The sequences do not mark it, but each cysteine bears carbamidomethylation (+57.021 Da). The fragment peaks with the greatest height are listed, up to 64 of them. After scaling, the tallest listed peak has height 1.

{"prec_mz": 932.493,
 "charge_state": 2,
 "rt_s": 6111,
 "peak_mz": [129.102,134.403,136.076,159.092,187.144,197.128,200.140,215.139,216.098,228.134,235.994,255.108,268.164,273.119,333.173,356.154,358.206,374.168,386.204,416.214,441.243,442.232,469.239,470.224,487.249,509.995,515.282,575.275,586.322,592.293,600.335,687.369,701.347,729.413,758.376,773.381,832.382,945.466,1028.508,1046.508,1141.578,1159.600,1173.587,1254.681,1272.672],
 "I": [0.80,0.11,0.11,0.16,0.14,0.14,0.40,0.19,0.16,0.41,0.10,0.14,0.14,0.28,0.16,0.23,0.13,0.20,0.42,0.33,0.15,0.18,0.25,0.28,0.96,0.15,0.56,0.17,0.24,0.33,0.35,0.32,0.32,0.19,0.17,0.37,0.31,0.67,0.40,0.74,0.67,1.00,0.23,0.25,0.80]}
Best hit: TAKDVADMLTLLTGTNLS
Confidence: very high, 99%
Formula: C79H138N20O29S | Explained intensity: 66% | Bond coverage: 11 of 17 | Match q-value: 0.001 | Observed mass: 1862.971 Da
Fragment ions:
- 333.173: y3
- 592.293: y6
- 416.214: b4
- 515.282: b5
- 586.322: b6
- 701.347: b7
- 832.382: b8
- 945.466: b9
- 1046.508: b10
- 1159.600: b11
- 1272.672: b12
- 687.369: b13(2+)
- 575.275: y6-NH3
- 1028.508: b10-H2O
- 1141.578: b11-H2O
- 1254.681: b12-H2O
- 187.144: int(LT-CO)
- 197.128: int(LT-H2O)
- 200.140: int(AK)
- 215.139: int(LT)
- 216.098: int(TN)
- 228.134: int(NL)
- 255.108: int(GTN-H2O)
- 273.119: int(GTN)
- 374.168: int(TGTN)
- 386.204: int(GTNL)

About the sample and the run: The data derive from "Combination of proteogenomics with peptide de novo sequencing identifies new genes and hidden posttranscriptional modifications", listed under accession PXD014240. Sample: Sordaria macrospora. Sample conditions: strain: R19027 (wild type); genotype: wild type; genome: PRJNA391581; material: mycelium; time: 7 days; medium: BMM liquid medium; method: trypsin digestion, pH 8. Enzymatic digestion was performed using trypsin.